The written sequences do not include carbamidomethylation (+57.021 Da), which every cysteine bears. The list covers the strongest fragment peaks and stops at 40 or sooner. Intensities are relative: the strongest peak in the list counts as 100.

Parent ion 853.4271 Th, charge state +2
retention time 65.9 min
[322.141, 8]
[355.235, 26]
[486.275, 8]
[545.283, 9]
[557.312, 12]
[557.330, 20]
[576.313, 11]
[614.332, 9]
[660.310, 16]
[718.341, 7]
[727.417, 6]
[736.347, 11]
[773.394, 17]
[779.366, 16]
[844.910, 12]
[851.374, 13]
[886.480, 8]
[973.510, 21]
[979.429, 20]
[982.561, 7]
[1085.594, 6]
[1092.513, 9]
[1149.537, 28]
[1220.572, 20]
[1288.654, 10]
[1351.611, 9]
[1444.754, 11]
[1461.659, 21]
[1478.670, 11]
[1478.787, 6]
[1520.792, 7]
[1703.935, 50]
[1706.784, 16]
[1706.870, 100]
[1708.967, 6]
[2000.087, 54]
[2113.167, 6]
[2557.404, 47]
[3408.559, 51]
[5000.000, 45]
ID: LLQMAGIQDCWTAAK (99%)
Mods: only the fixed ones; Formula: C74H120N20O22S2; Intensity explained: 29%; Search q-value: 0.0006; Residues whose order the peaks leave open: L1-Q3, W11-K15
Fragment matches:
1149.537  y10
355.235  b3
1461.659  y13-18
1220.572  y11
979.429  y8
851.374  y7
844.910  p-17^2+
557.312  b5
576.313  y5
736.347  y6
1351.611  y12
614.332  b6
1092.513  y9
486.275  b4
718.341  y6-18
727.417  b7

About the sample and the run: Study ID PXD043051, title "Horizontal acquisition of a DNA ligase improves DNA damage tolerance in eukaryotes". organism=Adineta vaga. Sample conditions: material: whole animal soluble protein extract. The digest was prepared with trypsin. The mass spectrometer used for acquisition was timsTOF Pro.